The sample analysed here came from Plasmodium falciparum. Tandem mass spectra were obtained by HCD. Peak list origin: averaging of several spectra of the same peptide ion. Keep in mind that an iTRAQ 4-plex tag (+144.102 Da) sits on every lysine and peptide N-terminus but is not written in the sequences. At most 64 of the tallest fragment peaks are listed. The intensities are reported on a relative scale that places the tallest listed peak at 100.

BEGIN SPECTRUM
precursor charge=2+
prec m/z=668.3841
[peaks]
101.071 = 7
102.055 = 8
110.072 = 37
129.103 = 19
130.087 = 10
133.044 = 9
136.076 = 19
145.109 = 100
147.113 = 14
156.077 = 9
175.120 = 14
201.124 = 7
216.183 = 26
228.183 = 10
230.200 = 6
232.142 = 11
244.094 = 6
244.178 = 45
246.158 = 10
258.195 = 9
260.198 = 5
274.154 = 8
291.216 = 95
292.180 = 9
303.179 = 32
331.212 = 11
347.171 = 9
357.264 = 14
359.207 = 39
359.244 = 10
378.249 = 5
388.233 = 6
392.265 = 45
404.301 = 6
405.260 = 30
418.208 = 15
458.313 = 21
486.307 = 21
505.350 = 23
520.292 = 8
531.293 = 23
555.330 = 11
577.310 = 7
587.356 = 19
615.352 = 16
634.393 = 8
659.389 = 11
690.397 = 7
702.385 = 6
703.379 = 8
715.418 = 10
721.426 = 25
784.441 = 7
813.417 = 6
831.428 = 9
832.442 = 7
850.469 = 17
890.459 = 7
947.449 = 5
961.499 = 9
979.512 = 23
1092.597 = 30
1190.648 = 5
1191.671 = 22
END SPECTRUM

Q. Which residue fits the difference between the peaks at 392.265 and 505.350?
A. A gap of 113.085 fits leucine or isoleucine (L/I), residue mass 113.084.

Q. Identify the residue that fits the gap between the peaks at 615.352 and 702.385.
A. Delta = 87.033; match: serine (S) (residue mass 87.032).

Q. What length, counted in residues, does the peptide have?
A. 9 residues long.

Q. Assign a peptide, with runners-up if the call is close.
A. VIEESELTK
Assignment confidence: near certain, 99%

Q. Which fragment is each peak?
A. intact tag (145.109), y1+ (291.216), y2+ (392.265), b1+ (244.178), y8+ (1092.597), a1+ (216.183), y5+ (721.426), y3+ (505.350), y7+ (979.512), a3+ (458.313), b3+ (486.307), a4+ (587.356), y6+ (850.469), b4+ (615.352), b2+ (357.264), p-H2O++ (659.389), y7-H2O+ (961.499), b6+ (831.428), Imm-E (102.055), y4+ (634.393), b6+ isotope (832.442), b6-H2O+ (813.417), b5+ (702.385)

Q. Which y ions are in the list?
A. y1, y2, y3, y4, y5, y6, y7 and y8.

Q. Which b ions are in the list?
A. b1, b2, b3, b4, b5 and b6.